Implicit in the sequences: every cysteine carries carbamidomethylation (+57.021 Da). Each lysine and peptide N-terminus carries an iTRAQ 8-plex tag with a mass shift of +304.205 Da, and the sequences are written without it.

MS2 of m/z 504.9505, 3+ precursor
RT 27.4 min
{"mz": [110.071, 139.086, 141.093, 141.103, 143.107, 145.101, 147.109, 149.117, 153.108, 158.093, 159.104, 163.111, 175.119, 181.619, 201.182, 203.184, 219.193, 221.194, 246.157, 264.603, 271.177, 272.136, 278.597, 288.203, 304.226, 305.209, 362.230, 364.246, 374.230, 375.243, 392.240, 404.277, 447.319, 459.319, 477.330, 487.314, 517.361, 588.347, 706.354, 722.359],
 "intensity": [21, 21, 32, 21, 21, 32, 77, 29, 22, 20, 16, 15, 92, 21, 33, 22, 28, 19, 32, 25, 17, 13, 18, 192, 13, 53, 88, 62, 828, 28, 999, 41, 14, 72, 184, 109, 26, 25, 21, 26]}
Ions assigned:
m/z 175.119: y1+ +R
m/z 246.157: y2+ +A
m/z 404.277: b1+ +V
m/z 517.361: b2+ +L
m/z 158.093: y1-NH3+
m/z 110.071: imm H
Possible identities: {"VLIQQHEDAR": "highly likely"}
Modified residues: only the fixed ones
Mass error: -4.4 ppm
Intensity explained: 7%
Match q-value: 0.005
Organism: Capra hircus
Precursor neutral mass: 1511.830 Da

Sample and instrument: The sample was taken from Capra hircus. Sample details: strain: Anhui white goat; material: ovary; itraq mix: prepubertal and pubertal ovaries. Proteins were digested with trypsin. Which instrument? Q Exactive HF.